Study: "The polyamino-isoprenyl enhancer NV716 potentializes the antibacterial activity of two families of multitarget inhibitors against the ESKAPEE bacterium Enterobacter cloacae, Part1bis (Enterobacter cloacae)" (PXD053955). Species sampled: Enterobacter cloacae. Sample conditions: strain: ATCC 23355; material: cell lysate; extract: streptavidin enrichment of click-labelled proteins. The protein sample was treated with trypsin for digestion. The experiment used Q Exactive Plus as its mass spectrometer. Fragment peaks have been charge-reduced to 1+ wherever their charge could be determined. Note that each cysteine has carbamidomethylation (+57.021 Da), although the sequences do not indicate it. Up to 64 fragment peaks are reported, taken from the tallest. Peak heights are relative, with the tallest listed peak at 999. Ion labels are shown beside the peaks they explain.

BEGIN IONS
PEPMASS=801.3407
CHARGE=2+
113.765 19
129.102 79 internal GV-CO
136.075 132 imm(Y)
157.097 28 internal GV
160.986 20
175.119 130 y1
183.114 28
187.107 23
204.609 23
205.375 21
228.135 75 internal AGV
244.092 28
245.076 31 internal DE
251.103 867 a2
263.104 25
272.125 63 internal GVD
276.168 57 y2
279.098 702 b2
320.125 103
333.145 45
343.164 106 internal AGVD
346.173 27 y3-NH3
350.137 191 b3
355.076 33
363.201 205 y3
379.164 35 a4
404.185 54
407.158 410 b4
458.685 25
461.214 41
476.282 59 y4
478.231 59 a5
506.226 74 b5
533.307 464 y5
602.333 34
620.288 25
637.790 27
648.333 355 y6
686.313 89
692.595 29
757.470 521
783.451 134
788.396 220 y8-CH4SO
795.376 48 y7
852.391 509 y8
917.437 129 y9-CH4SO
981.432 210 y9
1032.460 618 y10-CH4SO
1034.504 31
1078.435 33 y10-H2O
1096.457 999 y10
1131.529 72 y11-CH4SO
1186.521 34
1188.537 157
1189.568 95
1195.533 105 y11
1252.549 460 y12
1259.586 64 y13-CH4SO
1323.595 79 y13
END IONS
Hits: {"DYAGVDEGM[Oxidation]N[Deamidated]GLSTR": "very strong"}
Intensity explained: 82%
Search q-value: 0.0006
Measured neutral mass: 1600.667 Da
Order not fixed by the main ion series: D1-Y2